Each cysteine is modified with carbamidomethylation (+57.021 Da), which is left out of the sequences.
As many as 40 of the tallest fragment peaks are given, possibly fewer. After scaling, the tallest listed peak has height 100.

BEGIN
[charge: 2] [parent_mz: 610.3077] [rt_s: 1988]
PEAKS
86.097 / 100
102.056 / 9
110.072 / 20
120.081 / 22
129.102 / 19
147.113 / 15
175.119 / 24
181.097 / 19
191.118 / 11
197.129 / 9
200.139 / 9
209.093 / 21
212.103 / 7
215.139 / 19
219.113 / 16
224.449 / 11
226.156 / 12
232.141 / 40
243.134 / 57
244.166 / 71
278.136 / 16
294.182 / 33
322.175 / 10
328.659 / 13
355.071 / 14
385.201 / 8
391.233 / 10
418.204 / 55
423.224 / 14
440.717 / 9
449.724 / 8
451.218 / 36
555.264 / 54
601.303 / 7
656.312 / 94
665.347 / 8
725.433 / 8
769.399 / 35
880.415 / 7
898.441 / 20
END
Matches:
  [Gln->pyro-Glu]-QPIEITHGEGR [almost certain, 99%]
Calculated mass: 1218.5993 Da
Matched intensity: 76%
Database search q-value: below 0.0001
Precursor neutral mass: 1218.601 Da
Order taken from the database: Q1-P2, G8-E9
Annotated peaks: Imm-L/I = 86.097, Imm-E = 102.056, Imm-H = 110.072, y1 = 175.119, a2 = 181.097, int. IT-H2O = 197.129, b2 = 209.093, int. IT = 215.139, y2 = 232.141, int. IE = 243.134, y5^2 = 278.136, a3 = 294.182, b3 = 322.175, y6^2 = 328.659, y7^2 = 385.201, y4 = 418.204, a4 = 423.224, y8-H2O^2 = 440.717, y8^2 = 449.724, b4 = 451.218, y5 = 555.264, prec-H2O^2 = 601.303, y6 = 656.312, b6 = 665.347, y7 = 769.399, y8 = 898.441

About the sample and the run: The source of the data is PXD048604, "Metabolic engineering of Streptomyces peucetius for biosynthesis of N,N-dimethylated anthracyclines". Sample from Streptomyces peucetius subsp. caesius. Digestion protease: trypsin. Mass spectrometer Q Exactive HF, fragmentation HCD.